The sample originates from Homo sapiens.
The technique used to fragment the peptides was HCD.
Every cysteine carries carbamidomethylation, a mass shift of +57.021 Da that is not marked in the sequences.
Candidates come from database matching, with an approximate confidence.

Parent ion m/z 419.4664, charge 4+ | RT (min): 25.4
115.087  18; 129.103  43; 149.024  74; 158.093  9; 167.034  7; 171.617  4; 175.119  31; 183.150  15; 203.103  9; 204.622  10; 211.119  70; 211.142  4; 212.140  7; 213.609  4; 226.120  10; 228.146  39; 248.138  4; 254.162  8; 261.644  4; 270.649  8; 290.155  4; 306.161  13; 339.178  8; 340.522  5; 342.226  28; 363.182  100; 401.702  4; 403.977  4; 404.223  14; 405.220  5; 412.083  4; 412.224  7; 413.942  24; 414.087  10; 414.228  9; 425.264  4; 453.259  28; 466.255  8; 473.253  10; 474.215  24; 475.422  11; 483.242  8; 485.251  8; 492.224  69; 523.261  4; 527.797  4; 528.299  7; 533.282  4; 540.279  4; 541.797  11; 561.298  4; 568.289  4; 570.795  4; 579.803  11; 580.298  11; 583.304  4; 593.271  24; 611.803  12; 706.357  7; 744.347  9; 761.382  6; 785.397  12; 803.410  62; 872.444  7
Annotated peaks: 363.182 -> y(3); 211.119 -> b(2)-NH3; 492.224 -> y(4); 803.410 -> y(7); 228.146 -> b(2); 175.119 -> y(1); 453.259 -> b(4); 474.215 -> y(4)-H2O; 593.271 -> y(5); 306.161 -> y(2); 611.803 -> y(11)²⁺; 785.397 -> y(7)-H2O; 541.797 -> b(10)²⁺; 579.803 -> y(11)-CH4SO²⁺; 226.120 -> int PQ; 744.347 -> b(7); 158.093 -> y(1)-NH3; 466.255 -> y(8)²⁺; 254.162 -> int RP; 483.242 -> y(13)³⁺; 485.251 -> b(9)²⁺; 270.649 -> b(5)²⁺; 706.357 -> y(6); 872.444 -> b(8); 533.282 -> b(10)-NH3²⁺; 425.264 -> a(4); 261.644 -> b(5)-H2O²⁺; 568.289 -> y(10)²⁺; 523.261 -> b(5)-NH3; 290.155 -> b(6)-H2O²⁺
Suggested sequence: ARPQSGM[Oxidation]KPLTEGMR, confident
Chemical formula: C68H119N23O22S2
Calculated monoisotopic mass: 1673.8341 Da
Backbone bonds with an ion: 11 of 14
Protein match: Diphthine methyltransferase (DPH7, Q9BTV6)
Protein positions: 390-404